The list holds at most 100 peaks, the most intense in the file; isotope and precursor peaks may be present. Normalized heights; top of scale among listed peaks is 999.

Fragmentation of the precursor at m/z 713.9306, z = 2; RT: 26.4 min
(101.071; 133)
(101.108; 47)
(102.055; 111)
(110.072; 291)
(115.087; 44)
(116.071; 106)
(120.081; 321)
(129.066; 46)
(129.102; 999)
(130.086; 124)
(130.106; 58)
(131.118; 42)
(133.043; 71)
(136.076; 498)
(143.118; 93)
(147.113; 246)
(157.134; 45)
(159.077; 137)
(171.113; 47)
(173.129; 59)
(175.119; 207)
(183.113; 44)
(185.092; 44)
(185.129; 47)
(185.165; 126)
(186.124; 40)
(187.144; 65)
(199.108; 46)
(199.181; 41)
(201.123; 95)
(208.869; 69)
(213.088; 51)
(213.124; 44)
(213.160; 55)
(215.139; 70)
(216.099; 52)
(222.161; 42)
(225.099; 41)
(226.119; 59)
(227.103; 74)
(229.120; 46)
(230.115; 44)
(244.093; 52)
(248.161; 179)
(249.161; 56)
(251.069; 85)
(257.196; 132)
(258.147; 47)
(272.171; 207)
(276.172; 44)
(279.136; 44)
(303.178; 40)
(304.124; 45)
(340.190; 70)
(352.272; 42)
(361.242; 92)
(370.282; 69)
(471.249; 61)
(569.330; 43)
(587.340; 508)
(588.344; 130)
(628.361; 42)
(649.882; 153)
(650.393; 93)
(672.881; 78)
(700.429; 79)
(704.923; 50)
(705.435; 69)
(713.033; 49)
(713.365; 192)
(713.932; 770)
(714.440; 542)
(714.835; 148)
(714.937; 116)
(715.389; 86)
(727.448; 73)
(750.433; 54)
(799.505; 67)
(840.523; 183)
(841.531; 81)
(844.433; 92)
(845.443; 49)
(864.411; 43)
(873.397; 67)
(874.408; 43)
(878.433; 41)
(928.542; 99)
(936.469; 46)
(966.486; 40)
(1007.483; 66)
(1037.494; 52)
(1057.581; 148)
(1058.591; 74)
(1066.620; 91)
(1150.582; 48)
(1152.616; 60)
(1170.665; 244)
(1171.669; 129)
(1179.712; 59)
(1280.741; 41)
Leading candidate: KKLEEVIPELTK, probability 99%
PTMs: none
Elemental formula: C65H115N15O20
Explained intensity: 47%
Backbone bonds with an ion: 10 of 11
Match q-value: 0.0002
Neutral mass: 1425.847 Da
Residues the ladder does not order: P8-E9
Explained peaks: 101.108: a1, 102.055: E immonium, 129.102: y1-H2O, 130.086: y1-NH3, 130.106: y1-H2O iso1, 147.113: y1, 248.161: y2, 257.196: b2, 340.190: internal-IPE, 352.272: b3-H2O, 361.242: y3, 370.282: b3, 471.249: internal-LEEV, 569.330: y5-H2O, 587.340: y5, 588.344: y5 iso1, 628.361: b5, 649.882: y11^2, 700.429: y6, 704.923: prec-H2O^2, 713.932: prec^2, 727.448: b6, 799.505: y7, 840.523: b7, 841.531: b7 iso1, 928.542: y8, 1057.581: y9, 1058.591: y9 iso1, 1066.620: b9, 1170.665: y10, 1171.669: y10 iso1, 1179.712: b10, 1280.741: b11

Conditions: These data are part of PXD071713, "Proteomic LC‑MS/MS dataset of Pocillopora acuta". The sample is from Pocillopora acuta. Experimental condition: material: whole larvae (pool of 10); time: planula larva. The sample was digested using trypsin. Tandem mass spectra were obtained on Q Exactive HF by means of HCD fragmentation.